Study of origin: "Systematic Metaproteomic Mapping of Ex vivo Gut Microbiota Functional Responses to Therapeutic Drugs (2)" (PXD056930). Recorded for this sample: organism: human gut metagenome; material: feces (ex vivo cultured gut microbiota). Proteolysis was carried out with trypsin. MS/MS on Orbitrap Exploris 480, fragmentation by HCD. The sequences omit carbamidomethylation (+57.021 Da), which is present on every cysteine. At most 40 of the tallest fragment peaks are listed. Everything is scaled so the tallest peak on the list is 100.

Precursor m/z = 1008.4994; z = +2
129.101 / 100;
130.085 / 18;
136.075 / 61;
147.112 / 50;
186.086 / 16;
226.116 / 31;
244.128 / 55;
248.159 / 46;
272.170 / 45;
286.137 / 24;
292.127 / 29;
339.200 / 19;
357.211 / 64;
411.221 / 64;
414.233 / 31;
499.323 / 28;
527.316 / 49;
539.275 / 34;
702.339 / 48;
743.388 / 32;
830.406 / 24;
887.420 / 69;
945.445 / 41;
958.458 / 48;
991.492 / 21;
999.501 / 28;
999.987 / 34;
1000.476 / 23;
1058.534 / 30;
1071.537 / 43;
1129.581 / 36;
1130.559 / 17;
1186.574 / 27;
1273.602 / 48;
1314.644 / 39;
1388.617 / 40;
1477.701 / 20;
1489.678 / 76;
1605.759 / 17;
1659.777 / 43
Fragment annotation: y1-18 = 129.101; y1-17 = 130.085; immonium Y = 136.075; y1 = 147.112; internal GQ = 186.086; b2-18 = 226.116; b2 = 244.128; y2 = 248.159; internal DIG = 286.137; internal QY = 292.127; b3-18 = 339.200; b3 = 357.211; y3 = 411.221; b4 = 414.233; a5 = 499.323; b5 = 527.316; y4 = 539.275; y5 = 702.339; b7 = 743.388; y6 = 830.406; y7 = 887.420; b9 = 945.445; y8 = 958.458; parent-18(2+) = 999.501; parent-17(2+) = 999.987; b10 = 1058.534; y9 = 1071.537; b11 = 1129.581; b12 = 1186.574; y11 = 1273.602; b13 = 1314.644; y12 = 1388.617; b14 = 1477.701; y13 = 1489.678; b15 = 1605.759; y15 = 1659.777
Shortlist:
1. KDIGLTDSDLAGQYQYTK: firm, 99%
Monoisotopic mass: 2014.9848 Da | Intensity explained: 93% | Cleavages seen: 15 of 17 | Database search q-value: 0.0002